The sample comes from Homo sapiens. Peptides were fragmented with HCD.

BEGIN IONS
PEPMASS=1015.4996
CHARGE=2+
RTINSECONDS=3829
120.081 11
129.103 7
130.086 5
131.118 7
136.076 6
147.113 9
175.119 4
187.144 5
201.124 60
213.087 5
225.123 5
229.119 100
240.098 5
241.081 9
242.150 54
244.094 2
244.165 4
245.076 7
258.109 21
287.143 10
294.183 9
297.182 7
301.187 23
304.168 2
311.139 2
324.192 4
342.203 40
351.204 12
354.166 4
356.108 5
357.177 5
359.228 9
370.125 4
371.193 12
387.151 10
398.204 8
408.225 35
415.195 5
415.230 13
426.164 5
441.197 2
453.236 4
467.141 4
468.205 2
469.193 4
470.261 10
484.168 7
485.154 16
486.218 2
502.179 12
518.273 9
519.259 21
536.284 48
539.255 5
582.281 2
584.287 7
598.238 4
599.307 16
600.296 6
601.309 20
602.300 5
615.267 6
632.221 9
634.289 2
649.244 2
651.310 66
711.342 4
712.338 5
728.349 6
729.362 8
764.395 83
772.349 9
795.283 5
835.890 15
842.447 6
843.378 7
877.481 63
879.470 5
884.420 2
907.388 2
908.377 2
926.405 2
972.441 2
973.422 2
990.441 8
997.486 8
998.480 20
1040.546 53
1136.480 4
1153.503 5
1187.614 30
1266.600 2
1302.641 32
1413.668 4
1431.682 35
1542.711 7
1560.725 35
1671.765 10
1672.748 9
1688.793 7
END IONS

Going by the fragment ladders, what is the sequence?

The 2+ precursor ion, m/z 1015.4996, has neutral mass 2028.985 Da.

With water plus a proton (19.018) as the starting point, the y ladder from the C-terminus reads:
y1 147.113: +128.095 = K
y2 294.183: +147.070 = F
y3 351.204: +57.021 = G
y4 408.225: +57.021 = G
y5 536.284: +128.059 = Q
y6 651.310: +115.026 = D
y7 764.395: +113.085 = L/I
y8 877.481: +113.086 = L/I
y9 1040.546: +163.065 = Y
y10 1187.614: +147.068 = F
y11 1302.641: +115.027 = D
y12 1431.682: +129.041 = E
y13 1560.725: +129.043 = E
y14 1688.793: +128.068 = Q
Beyond the last y ion, up to the whole peptide (MH+): 341.20 = a gap, not read here

b ions read from the N-terminal end; the starting point is a proton (1.007):
b2 229.119: +228.112 = a gap, perhaps D + L/I, or E + V, or M + P
b3 342.203: +113.084 = L/I
b4 470.261: +128.058 = Q
b5 599.307: +129.046 = E
b6 728.349: +129.042 = E
b7 843.378: +115.029 = D
b8 990.441: +147.063 = F
b9 1153.503: +163.062 = Y
b10 1266.600: +113.097 = L/I

From these steps alone: [228.112 Da]LQEEDFYLLDQGGFK. Each L may be isoleucine.

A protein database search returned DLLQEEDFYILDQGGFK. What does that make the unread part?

The gap of 228.112 is DL, calculated 228.111.
The whole peptide comes to 2028.968 Da, against 2028.985 measured.

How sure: confident, 99%
Fragment assignments:
147.113  y1
294.183  y2
351.204  y3
408.225  y4
536.284  y5
651.310  y6
764.395  y7
877.481  y8
1040.546  y9
1187.614  y10
1302.641  y11
1431.682  y12
1560.725  y13
1688.793  y14
229.119  b2
342.203  b3
470.261  b4
599.307  b5
728.349  b6
843.378  b7
990.441  b8
1153.503  b9
1266.600  b10
129.103  y1-H2O
130.086  y1-NH3
519.259  y5-NH3
634.289  y6-NH3
1413.668  y12-H2O
1542.711  y13-H2O
772.349  y13-NH3++
1671.765  y14-NH3
835.890  y14-H2O++
324.192  b3-H2O
453.236  b4-NH3
582.281  b5-NH3
972.441  b8-H2O
973.422  b8-NH3
1136.480  b9-NH3
201.124  a2
240.098  QE-H2O internal
242.150  LQ internal
244.094  DQ internal
245.076  ED internal
258.109  QE internal
311.139  FY internal
357.177  LDQ internal
371.193  LQE internal
387.151  QEE internal
426.164  DFY internal
502.179  QEED internal
539.255  DFYI internal
120.081  immonium F
136.076  immonium Y